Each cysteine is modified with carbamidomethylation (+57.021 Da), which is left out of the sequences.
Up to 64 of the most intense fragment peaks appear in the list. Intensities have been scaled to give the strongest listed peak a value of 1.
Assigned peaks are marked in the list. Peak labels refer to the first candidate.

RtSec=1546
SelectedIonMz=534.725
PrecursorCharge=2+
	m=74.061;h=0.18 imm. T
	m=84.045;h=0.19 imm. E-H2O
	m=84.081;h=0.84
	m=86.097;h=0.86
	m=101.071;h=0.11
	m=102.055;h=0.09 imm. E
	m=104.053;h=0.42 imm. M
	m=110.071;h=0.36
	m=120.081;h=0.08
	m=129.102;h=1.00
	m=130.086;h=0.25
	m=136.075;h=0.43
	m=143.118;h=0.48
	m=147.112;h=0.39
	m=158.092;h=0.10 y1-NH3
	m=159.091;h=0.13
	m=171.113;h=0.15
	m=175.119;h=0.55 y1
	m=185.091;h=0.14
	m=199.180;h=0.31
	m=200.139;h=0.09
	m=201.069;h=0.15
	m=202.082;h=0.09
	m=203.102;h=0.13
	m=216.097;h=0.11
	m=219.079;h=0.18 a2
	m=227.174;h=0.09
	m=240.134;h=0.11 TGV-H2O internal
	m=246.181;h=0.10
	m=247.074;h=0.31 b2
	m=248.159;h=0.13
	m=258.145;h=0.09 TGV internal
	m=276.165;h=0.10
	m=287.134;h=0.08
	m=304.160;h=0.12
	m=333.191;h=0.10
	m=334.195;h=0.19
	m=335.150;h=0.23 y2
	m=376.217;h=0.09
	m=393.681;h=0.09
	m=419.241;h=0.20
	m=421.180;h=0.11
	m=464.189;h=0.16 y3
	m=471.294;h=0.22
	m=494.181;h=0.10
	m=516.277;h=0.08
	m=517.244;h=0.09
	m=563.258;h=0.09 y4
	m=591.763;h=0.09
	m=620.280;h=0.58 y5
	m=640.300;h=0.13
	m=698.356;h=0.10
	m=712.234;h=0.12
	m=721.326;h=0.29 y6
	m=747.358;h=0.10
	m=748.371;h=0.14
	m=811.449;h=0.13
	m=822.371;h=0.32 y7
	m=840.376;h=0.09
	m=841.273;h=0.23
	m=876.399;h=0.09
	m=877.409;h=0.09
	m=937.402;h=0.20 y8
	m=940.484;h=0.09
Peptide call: MDTTGVECR, probability 0.99
Elemental formula: C40H69N13O17S2
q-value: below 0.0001
From protein: Adenylate cyclase type 9 (Adcy9, P51830)
Protein's organism: Mus musculus
Measured neutral mass: 1067.435 Da

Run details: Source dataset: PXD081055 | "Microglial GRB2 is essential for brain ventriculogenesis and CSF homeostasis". Sample origin: Mus musculus. Experimental condition: material: whole brain; genotype: microglia-specific Grb2 knockout (Cx3cr1-Cre Grb2 fl/fl); health: hydrocephalus. Proteolysis was carried out with trypsin. Instrument used: Q Exactive Plus. Fragmentation used: HCD.